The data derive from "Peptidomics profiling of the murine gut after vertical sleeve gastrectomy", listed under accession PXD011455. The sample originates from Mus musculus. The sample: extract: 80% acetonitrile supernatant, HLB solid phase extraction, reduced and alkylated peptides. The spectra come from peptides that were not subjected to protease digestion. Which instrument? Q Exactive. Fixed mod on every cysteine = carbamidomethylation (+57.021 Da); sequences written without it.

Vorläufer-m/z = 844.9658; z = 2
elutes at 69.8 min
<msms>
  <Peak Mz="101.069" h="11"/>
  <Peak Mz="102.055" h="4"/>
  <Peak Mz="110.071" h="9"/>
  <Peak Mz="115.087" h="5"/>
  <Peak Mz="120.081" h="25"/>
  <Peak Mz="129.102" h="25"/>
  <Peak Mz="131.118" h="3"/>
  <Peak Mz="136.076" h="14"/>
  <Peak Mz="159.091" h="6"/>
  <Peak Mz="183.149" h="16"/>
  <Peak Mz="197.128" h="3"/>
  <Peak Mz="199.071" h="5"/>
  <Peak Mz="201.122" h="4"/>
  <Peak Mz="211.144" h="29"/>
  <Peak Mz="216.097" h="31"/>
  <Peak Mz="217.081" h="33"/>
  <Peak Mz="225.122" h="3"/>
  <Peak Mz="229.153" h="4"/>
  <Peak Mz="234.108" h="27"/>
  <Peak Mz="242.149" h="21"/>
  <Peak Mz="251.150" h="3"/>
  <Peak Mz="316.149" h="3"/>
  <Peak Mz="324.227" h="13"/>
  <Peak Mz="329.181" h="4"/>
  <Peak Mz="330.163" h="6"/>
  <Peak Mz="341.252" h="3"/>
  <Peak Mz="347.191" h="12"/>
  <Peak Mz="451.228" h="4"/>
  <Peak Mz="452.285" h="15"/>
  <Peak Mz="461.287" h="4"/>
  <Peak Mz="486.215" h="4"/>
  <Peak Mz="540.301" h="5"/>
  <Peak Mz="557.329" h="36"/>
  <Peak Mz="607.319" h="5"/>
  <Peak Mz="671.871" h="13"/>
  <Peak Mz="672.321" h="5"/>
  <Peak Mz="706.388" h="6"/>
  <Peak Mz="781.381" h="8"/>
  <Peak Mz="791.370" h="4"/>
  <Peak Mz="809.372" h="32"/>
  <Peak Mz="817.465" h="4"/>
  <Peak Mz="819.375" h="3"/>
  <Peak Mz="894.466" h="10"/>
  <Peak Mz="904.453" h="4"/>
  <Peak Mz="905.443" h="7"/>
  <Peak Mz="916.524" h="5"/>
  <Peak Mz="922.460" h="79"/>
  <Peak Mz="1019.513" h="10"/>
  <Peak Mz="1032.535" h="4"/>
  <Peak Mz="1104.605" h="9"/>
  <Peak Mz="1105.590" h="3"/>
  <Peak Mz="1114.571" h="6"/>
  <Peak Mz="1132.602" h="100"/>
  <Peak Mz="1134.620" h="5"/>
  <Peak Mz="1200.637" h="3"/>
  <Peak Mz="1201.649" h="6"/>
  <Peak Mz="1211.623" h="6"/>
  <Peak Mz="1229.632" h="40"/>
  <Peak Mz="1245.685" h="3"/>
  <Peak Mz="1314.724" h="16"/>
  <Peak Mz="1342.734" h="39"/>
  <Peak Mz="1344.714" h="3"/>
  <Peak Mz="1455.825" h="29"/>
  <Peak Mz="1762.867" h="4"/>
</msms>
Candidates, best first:
1. TDVENLHLPLPLLQS: 0.99
Elemental formula: C76H125N19O24; Calculated mass: 1687.9145 Da; Precursor mass error: +1.5 ppm; Explained intensity: 74%; Cleavages seen: 9 of 14; From protein: Beta-casein (CSN2, P02666); Position in protein: 143-157; Protein's organism: Bos taurus
Fragment assignments: b10 1132.602 | b8 922.460 | b12 1342.734 | y5 557.329 | b2 217.081 | b7 809.372 | y2-H2O 216.097 | b13 1455.825 | int LP 211.144 | y2 234.108 | int LQ 242.149 | int LP-CO 183.149 | int PLLQ 452.285 | b12^2+ 671.871 | int LPL 324.227 | y3 347.191 | Imm-Q 101.069 | b9 1019.513 | a8 894.466 | Imm-H 110.071 | a10 1104.605 | a7 781.381 | b8-NH3 905.443 | y3-NH3 330.163 | y5-NH3 540.301 | b6 672.321 | b2-H2O 199.071 | y3-H2O 329.181 | int LHLP 461.287 | b8-H2O 904.453 | Imm-E 102.055 | b7-H2O 791.370 | b3 316.149 | int LH 251.150